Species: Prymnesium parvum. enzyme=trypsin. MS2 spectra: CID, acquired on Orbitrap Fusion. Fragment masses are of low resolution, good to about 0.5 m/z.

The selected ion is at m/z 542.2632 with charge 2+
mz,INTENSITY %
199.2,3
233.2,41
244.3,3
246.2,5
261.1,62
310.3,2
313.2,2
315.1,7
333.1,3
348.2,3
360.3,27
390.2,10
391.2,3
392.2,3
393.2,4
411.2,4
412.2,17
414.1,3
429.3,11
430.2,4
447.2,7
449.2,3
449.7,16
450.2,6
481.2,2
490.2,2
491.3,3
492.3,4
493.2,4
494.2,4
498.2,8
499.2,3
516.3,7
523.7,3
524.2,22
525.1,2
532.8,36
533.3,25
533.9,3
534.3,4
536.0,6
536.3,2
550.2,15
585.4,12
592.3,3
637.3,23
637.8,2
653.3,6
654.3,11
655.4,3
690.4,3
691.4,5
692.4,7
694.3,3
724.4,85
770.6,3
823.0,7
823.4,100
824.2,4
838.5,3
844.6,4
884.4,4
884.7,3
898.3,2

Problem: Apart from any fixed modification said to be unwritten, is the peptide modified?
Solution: Yes, record carbamidomethylation on C6.

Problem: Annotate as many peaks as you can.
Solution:
  246.2 y2 +AR
  333.1 y3 +S
  390.2 y4 +G
  550.2 y5 +C[+57.0215]
  637.3 y6 +S
  724.4 y7 +S
  823.4 y8 +V
  412.2 y8++
  261.1 b2 +FL
  360.3 b3 +V
  447.2 b4 +S
  694.3 b6 +SC[+57.0215]
  838.5 b8 +GS
  315.1 y3-H2O
  429.3 b4-H2O
  516.3 b5-H2O
  233.2 a2
  532.8 precursor-H2O++
  391.2 y4 M+1
  430.2 b4-H2O M+1
  824.2 y8 M+1

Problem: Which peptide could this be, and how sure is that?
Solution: FLVSSC[+57.0215]GSAR, 99%

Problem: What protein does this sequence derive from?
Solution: Uncharacterized protein (AB1Y20_022113, A0AB34JIE5), residues 283 to 292.